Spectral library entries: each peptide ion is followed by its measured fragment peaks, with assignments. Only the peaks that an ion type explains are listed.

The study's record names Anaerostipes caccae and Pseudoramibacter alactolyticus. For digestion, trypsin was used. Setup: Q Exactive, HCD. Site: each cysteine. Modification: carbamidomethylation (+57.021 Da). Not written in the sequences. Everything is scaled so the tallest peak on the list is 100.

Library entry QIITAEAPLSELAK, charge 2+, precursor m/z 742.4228
129.102; 45 y1-H2O
130.086; 12 y1-NH3
147.113; 21 y1
214.154; 100 a2
218.150; 16 y2
224.139; 24 b2-H2O
242.149; 57 b2
337.223; 16 b3-H2O
355.233; 13 b3
439.253; 11 b4-NH3
638.345; 11 b6-H2O
733.407; 17 prec-H2O^2
757.445; 61 y7
828.479; 35 y8
957.528; 31 y9
1028.567; 31 y10
1129.607; 63 y11
1242.695; 42 y12
Reliability: very strong

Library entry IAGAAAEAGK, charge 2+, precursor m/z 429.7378
84.081; 5 imm(K-NH3)
86.097; 100 imm(L/I)
101.072; 2 int. AG-CO
115.087; 2 int. AA-CO
129.066; 3 int. AG
129.102; 6 y1-H2O
143.081; 3 int. AA
147.112; 2 y1
157.133; 29 a2
185.128; 15 b2
200.103; 3 int. AGA
204.133; 6 y2
242.149; 4 b3
271.140; 2 int. AGAA
275.171; 12 y3
404.213; 3 y4
475.249; 5 y5
546.285; 6 y6
617.320; 3 y7
674.346; 18 y8
745.383; 12 y9
Reliability: very strong

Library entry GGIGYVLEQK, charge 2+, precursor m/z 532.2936
84.045; 9 imm(E-H2O)
84.081; 13 imm(K-NH3)
86.097; 100 imm(L/I)
87.056; 7 a2
101.071; 4 imm(Q)
102.055; 4 imm(E)
115.050; 3 b2
129.102; 14 y1-H2O
130.086; 6 y1-NH3
136.076; 10 imm(Y)
143.119; 7 int. GI-CO
147.113; 12 y1
171.112; 4 int. GI
200.140; 3 a3
221.092; 2 int. GY
228.133; 4 b3
257.161; 6 y2-H2O
258.144; 3 y2-NH3
275.170; 5 y2
320.162; 3 int. GYV
381.212; 4 y6-H2O^2
386.202; 5 y3-H2O
517.297; 5 y4
616.358; 5 y5
836.453; 12 y7
Reliability: very strong

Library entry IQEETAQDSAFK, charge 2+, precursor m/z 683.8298
101.071; 8 imm(Q)
102.056; 7 imm(E)
120.081; 9 imm(F)
129.102; 10 y1-H2O
130.086; 5 y1-NH3
147.113; 15 y1
213.087; 5 int. ET-H2O
214.155; 8 a2
225.123; 29 b2-NH3
230.113; 5 int. QE-CO
231.097; 3 int. ET
241.081; 9 int. EE-H2O
242.150; 64 b2
258.109; 11 int. QE
259.092; 3 int. EE
276.171; 3 y2-H2O
294.182; 15 y2
301.152; 3 int. TAQ
315.130; 3 int. AQD
342.130; 7 int. EET-H2O
360.140; 4 int. EET
365.219; 7 y3
371.192; 12 b3
387.152; 4 int. QEE
452.251; 27 y4
567.280; 19 y5
618.281; 27 y11-H2O^2
677.322; 3 y6-H2O
678.308; 7 y6-NH3
695.337; 19 y6
766.374; 30 y7
867.421; 39 y8
978.458; 8 y9-H2O
996.464; 34 y9
1107.499; 19 y10-H2O
1108.474; 7 y10-NH3
1125.506; 100 y10
1236.536; 21 y11-NH3
Reliability: very strong

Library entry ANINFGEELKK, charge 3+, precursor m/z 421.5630
102.055; 18 imm(E)
120.081; 100 imm(F)
129.102; 69 y1-H2O
130.086; 16 y1-NH3
147.113; 31 y1
158.092; 17 a2
159.077; 9 int. GE-CO
169.061; 34 b2-NH3
186.087; 61 b2
187.072; 14 int. GE
200.139; 45 int. NI-CO
205.097; 6 int. FG
228.135; 34 int. NI
234.124; 29 int. NF-CO
242.186; 12 int. LK
262.119; 8 int. NF
275.208; 22 y2
316.113; 16 int. GEE
352.202; 6 y6^2
388.291; 11 y3
425.737; 19 y7^2
429.200; 5 int. GEEL
463.181; 6 int. FGEE
474.243; 7 y8-NH3^2
482.760; 9 y8^2
499.321; 6 y4-H2O
517.335; 16 y4
539.297; 6 y9^2
646.376; 9 y5
685.386; 5 y6-H2O
703.398; 60 y6
850.465; 35 y7
947.484; 10 y8-NH3
964.509; 30 y8
Reliability: very strong